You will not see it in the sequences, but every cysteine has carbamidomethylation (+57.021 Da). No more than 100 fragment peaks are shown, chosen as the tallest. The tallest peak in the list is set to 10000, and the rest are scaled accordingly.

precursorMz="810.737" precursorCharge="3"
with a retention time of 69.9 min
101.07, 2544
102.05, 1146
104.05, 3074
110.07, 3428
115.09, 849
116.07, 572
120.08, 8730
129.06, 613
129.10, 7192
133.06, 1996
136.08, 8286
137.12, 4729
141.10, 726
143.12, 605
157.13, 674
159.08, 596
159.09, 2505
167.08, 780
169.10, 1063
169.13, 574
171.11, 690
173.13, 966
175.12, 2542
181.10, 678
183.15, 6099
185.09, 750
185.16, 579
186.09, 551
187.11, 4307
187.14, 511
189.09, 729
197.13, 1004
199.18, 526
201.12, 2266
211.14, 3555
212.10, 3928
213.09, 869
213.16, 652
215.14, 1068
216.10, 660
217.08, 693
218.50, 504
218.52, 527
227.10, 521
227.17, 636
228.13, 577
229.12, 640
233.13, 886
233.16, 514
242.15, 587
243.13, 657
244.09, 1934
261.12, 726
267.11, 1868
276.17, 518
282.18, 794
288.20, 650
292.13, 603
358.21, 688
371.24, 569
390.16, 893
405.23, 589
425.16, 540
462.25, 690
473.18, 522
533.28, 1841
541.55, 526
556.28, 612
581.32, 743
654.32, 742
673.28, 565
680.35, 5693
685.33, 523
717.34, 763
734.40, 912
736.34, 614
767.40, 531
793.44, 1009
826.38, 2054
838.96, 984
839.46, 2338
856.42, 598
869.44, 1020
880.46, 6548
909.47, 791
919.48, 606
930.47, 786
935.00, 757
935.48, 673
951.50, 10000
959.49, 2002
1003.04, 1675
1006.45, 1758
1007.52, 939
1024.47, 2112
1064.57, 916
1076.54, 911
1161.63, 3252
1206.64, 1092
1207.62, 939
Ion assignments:
| m/z | ion |
|---|---|
| 101.07 | imm(Q) |
| 102.05 | imm(E) |
| 104.05 | imm(M) |
| 120.08 | imm(F) |
| 136.08 | imm(Y) |
| 159.09 | imm(W) |
| 175.12 | y1 |
| 267.11 | a2 |
| 276.17 | y2 |
| 282.18 | int. PIA |
| 462.25 | y3 |
| 533.28 | y4 |
| 581.32 | y10(2+) |
| 680.35 | y5 |
| 736.34 | b6 |
| 793.44 | y6 |
| 880.46 | y7 |
| 951.50 | y8 |
| 1064.57 | y9 |
| 1161.63 | y10 |
Assignment: MYQKGQETSTNPIASIFAWTR as its M+1 isotope, probability 90%
Organism: Homo sapiens
Precursor neutral mass: 2429.189 Da (M+1 peak)
Stretches of unproven order: M1-Q6, E7-N11

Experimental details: The sample is from Homo sapiens. Recorded for this sample: material: cell lysate; method: SILAC, Q Exactive; silac pair: MCF-10A vs MCF-7. Digestion enzyme: trypsin. MS/MS fragmentation: HCD.